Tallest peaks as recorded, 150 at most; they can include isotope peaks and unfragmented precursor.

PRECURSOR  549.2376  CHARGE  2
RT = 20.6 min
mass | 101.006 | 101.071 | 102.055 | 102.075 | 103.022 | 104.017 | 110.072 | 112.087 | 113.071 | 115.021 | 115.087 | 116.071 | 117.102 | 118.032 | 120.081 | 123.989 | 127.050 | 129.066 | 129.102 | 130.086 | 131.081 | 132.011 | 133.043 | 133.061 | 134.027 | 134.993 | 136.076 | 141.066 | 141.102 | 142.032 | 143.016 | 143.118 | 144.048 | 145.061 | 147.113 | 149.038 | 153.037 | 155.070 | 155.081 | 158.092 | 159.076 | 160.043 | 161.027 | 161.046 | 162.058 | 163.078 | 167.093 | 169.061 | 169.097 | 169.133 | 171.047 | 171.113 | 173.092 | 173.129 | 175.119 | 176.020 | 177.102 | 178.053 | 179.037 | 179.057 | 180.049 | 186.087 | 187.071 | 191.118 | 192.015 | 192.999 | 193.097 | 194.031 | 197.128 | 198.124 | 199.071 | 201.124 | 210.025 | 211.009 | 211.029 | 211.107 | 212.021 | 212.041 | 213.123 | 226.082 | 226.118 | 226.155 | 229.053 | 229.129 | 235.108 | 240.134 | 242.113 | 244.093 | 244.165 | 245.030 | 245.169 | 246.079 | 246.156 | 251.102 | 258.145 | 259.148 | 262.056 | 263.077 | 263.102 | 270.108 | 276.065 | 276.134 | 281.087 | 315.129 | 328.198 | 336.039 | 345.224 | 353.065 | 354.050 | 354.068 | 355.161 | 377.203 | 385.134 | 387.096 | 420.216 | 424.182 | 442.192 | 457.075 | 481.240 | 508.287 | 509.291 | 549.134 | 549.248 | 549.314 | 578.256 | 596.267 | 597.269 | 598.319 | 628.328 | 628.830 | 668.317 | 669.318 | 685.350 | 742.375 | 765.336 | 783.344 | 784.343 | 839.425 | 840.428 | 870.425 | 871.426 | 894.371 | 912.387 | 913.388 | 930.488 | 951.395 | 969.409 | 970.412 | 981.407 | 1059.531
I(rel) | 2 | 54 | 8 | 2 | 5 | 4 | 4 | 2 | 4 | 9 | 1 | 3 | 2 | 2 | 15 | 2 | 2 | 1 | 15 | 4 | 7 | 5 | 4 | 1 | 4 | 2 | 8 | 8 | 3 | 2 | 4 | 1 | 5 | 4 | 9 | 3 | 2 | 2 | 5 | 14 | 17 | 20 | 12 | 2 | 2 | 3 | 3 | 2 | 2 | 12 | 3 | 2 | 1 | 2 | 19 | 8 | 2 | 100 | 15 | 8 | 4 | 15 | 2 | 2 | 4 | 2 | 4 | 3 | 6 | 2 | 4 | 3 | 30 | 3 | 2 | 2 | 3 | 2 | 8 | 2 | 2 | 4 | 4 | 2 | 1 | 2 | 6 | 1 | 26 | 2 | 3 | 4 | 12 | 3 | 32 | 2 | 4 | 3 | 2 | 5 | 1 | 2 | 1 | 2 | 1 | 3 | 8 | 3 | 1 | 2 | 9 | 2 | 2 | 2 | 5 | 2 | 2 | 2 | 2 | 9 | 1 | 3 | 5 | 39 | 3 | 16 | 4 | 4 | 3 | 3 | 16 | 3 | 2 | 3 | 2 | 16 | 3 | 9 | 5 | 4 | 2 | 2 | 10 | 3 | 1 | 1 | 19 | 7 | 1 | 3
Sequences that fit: {"[+57.0215]-AGEDC[+57.0215]YVAR": "likely, 80%"}
Measured neutral mass: 1096.461 Da
Annotation: 101.071 [a1], 102.055 [imm(E)], 102.075 [a1 isotope], 112.087 [imm(R-NH3)], 129.066 [b1], 133.043 [imm(C(cam))], 136.076 [imm(Y)], 158.092 [a2], 175.119 [y1], 186.087 [b2], 229.129 [y2-NH3], 246.156 [y2], 315.129 [b3], 328.198 [y3-NH3], 345.224 [y3], 508.287 [y4], 509.291 [y4 isotope], 668.317 [y5], 669.318 [y5 isotope], 765.336 [y6-H2O], 783.344 [y6], 784.343 [y6 isotope], 894.371 [y7-H2O], 912.387 [y7], 913.388 [y7 isotope], 951.395 [y8-H2O], 969.409 [y8], 970.412 [y8 isotope]

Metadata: The sample under study is from Macrostomum lignano. The proteins had been digested by trypsin. Which instrument and fragmentation? Q Exactive and HCD.